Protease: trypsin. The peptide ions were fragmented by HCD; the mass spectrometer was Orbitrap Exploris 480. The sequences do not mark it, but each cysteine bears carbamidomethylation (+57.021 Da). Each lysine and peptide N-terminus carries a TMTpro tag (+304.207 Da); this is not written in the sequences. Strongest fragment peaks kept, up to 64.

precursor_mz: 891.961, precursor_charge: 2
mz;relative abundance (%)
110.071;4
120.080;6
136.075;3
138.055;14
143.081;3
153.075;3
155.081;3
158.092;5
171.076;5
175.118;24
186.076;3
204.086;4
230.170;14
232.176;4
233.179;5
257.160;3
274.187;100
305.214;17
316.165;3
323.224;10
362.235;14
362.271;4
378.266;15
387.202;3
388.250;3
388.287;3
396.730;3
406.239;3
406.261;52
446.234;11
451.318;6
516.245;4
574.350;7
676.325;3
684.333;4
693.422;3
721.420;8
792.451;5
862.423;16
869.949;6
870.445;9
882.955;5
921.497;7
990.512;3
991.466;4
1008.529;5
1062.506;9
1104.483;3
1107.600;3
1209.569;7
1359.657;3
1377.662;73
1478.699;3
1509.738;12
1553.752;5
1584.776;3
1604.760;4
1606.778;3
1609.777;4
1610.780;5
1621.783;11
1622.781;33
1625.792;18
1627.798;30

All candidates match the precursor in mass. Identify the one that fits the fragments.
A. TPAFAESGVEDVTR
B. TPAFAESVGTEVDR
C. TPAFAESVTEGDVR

Answer: C

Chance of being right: 99%
Interpreted peaks:
175.118	y1+
274.187	y2+
446.234	y4+
676.325	y6+
862.423	y8+
991.466	y9+
1062.506	y10+
1209.569	y11+
1377.662	y13+
406.261	b1+
574.350	b3+
721.420	b4+
792.451	b5+
921.497	b6+
1008.529	b7+
1107.600	b8+
1509.738	b12+
158.092	y1-NH3+
257.160	y2-NH3+
1359.657	y13-H2O+
990.512	b7-H2O+
378.266	a1+
693.422	a4+
882.955	p-H2O++
316.165	internal PAF
387.202	internal PAFA
516.245	internal PAFAE
120.080	imm(F)
305.214	whole tag